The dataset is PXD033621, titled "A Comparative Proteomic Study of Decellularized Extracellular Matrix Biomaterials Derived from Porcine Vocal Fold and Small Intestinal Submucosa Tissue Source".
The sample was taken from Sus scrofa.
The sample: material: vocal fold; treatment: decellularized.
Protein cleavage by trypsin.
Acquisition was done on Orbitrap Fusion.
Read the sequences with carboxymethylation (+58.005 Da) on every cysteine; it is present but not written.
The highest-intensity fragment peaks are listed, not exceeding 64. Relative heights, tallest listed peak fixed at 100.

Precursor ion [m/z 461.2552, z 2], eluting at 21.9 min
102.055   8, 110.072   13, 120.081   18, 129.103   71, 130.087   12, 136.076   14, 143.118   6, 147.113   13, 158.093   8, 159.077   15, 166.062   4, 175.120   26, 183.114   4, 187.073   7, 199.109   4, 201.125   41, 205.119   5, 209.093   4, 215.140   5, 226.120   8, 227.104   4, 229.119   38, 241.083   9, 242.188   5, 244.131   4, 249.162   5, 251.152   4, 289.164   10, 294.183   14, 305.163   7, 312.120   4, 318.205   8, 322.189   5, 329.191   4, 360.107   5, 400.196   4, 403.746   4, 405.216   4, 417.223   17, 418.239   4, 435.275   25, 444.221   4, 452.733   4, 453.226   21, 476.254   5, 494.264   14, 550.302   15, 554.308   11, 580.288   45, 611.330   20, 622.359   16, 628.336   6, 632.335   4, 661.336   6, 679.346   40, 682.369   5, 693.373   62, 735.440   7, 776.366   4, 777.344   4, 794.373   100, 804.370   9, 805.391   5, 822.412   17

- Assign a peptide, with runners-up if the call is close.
    DALKAEFK (prob. 0.99)

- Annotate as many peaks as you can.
  y1-18 129.103
F immonium 120.081
y5 622.359
a2 159.077
y2 294.183
y4 494.264
y1 147.113
y1-17 130.087
E immonium 102.055
b2 187.073
y6 735.440
b6 628.336
y4-18 476.254
y3-18 405.216
y7(2+) 403.746
Likely also present: VEIYQGGR, charge 2, m/z 461.24; its peaks: y1 175.120, b2 229.119, y3 289.164, y4 417.223, y5 580.288, y6 693.373, y7 822.412